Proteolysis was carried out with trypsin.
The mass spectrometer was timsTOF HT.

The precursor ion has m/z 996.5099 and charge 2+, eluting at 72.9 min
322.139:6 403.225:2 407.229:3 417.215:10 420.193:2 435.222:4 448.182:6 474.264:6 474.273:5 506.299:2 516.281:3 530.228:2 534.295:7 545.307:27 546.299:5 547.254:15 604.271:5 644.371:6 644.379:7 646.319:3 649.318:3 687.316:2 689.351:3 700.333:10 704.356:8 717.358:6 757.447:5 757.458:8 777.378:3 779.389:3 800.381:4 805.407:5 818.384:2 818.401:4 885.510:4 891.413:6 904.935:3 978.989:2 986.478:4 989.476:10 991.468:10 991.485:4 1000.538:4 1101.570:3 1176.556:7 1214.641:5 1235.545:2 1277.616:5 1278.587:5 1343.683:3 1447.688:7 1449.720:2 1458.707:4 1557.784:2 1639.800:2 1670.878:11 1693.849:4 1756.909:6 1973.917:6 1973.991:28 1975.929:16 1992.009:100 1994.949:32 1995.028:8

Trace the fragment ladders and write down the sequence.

Charge 2+ and m/z 996.5099 put the neutral mass of the precursor at 1991.005 Da.

The y series is read from the C-terminus and starts from water plus a proton (19.018):
y ion 403.225: +384.207 = residues not identified by this step
y ion 474.264: +71.039 = A
y ion 545.307: +71.043 = A
y ion 644.371: +99.064 = V
y ion 757.458: +113.087 = L/I
y ion 885.510: +128.052 = Q
y ion 1000.538: +115.028 = maybe D
y ion 1101.570: +101.032 = T
y ion 1343.683: +242.113 = a mass that would fit E + L/I, or N + Q
y ion 1458.707: +115.024 = D
y ion 1557.784: +99.077 = V
y ion 1670.878: +113.094 = L/I
The whole peptide (MH+) lies 321.13 above the last y ion, matching residues not identified by this step

Reading from the N-terminal end, the b series starts at a proton (1.007):
b ion 322.139: +321.132 = residues not identified by this step
b ion 435.222: +113.083 = L/I
b ion 534.295: +99.073 = V
b ion 649.318: +115.023 = D
b ion 777.378: +128.060 = Q
b ion 891.413: +114.035 = N
b ion 1235.545: +344.132 = residues not identified by this step
b ion 1447.688: +212.143 = a mass that would fit L/I + V

The steps fix [gap 321.132]LVDQNT[gap 115.028]QLVAA[gap 384.207], where a mass stands for residues that they leave open. Leu and Ile weigh the same, so both are written L.

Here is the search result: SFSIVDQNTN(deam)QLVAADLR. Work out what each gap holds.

- SFS: calculated 321.132, observed 321.132
- N(deam): calculated 115.027, observed 115.028
- DLR: calculated 384.212, observed 384.207
Peptide mass: 1990.996 Da (calculated).

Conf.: highly likely
Ions assigned: 403.225 y3 | 474.264 y4 | 545.307 y5 | 644.371 y6 | 757.458 y7 | 885.510 y8 | 1000.538 y9 | 1101.570 y10 | 1343.683 y12 | 1458.707 y13 | 1557.784 y14 | 779.389 y14++ | 1670.878 y15 | 322.139 b3 | 435.222 b4 | 534.295 b5 | 649.318 b6 | 777.378 b7 | 891.413 b8 | 1235.545 b11 | 1447.688 b13 | 417.215 b4-H2O | 516.281 b5-H2O | 407.229 a4